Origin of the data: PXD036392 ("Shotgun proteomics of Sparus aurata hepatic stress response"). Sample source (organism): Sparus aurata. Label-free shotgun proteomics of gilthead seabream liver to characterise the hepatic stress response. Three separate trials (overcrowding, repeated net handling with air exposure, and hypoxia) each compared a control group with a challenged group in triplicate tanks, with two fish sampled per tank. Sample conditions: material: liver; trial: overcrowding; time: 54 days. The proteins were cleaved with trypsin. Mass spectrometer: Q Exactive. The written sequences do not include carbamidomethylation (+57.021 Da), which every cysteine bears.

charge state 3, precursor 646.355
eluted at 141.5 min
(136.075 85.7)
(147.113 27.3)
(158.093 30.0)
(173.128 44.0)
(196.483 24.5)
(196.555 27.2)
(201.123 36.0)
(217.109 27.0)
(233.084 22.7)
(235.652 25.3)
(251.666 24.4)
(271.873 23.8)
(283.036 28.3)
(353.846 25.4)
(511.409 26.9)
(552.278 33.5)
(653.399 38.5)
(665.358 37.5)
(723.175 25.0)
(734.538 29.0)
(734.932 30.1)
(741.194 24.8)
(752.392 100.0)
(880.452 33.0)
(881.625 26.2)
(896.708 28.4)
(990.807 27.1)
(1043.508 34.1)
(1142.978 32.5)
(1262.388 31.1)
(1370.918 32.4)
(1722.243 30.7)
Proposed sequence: LLQQVAQIYQSIEFTR
Est. probability: 0.90
Other candidates: nothing close
Molecular formula: C88H141N23O26; Intensity explained: 37%
Fragment assignments: 136.075 is Imm-Y | 158.093 is y1-NH3 | 552.278 is y4 | 653.399 is b6 | 665.358 is y5 | 752.392 is y6 | 880.452 is y7 | 1043.508 is y8